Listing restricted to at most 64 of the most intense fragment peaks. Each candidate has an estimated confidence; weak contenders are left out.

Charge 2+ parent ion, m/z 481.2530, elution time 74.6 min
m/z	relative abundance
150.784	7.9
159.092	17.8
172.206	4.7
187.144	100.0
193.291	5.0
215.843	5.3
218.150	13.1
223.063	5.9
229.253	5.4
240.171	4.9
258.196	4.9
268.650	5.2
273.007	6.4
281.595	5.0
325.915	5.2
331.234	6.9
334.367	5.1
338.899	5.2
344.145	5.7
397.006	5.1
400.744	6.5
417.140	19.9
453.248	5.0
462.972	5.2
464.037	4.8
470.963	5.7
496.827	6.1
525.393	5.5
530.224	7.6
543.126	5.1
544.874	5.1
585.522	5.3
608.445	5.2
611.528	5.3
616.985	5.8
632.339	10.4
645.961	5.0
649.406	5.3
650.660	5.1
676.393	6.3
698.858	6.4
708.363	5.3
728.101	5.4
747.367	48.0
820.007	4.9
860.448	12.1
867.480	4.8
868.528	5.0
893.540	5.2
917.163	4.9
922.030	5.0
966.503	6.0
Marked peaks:
- 159.092: W immonium
- 187.144: a2
- 218.150: y2
- 331.234: y3
- 344.145: internal LDD
- 417.140: internal DDW
- 530.224: internal LDDW
- 632.339: y5
- 747.367: y6
- 860.448: y7
What it could be:
* TLDDWIAK - 0.99
PTMs: none
Monoisotopic mass: 960.4916 Da
Source protein: Cytochrome b5 heme-binding domain-containing protein (CHLRE_13g571450v5, A0A2K3CZN1)
Location: 82-89
Order not fixed by the main ion series: D4-W5, A7-K8

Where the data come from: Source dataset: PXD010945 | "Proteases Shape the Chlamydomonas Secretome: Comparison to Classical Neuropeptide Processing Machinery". Sampled organism(s): Chlamydomonas reinhardtii. Conditions of this sample: material: soluble secretome of mating gametes; extract: SDS-PAGE gel slice, tryptic digest. For digestion, trypsin was used. Mass spectrometer used: Orbitrap Fusion.